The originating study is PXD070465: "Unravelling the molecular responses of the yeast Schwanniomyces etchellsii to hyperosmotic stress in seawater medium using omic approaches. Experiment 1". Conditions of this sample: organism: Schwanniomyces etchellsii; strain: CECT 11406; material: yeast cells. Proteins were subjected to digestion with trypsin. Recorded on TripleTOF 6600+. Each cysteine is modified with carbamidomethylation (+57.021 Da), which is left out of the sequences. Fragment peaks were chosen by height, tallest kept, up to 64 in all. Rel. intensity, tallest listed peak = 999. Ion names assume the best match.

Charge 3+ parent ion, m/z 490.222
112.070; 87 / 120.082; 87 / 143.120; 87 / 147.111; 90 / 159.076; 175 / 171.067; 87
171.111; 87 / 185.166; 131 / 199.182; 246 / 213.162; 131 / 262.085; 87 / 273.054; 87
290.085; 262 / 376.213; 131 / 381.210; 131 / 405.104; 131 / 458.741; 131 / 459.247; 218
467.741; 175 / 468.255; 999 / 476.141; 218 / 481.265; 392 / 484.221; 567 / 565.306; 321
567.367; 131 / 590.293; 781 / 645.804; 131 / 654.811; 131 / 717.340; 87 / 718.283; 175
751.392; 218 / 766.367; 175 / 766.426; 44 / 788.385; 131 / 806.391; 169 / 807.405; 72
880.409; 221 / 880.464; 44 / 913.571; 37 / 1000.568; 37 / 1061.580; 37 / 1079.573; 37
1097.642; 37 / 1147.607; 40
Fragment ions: [(565.306, "y4"), (751.392, "y5"), (590.293, "y9^2"), (654.811, "y10^2"), (290.085, "b2"), (405.104, "b3"), (476.141, "b4"), (718.283, "b6"), (645.804, "y10-18^2"), (262.085, "a2"), (484.221, "precursor-18^3"), (120.082, "Imm-F")]
Plausible peptides: {"CEDAIEWDFKR": "99%"}
Mods: only the fixed ones | Monoisotopic mass: 1467.6453 Da | Intensity explained: 40% | Backbone bonds with an ion: 6 of 10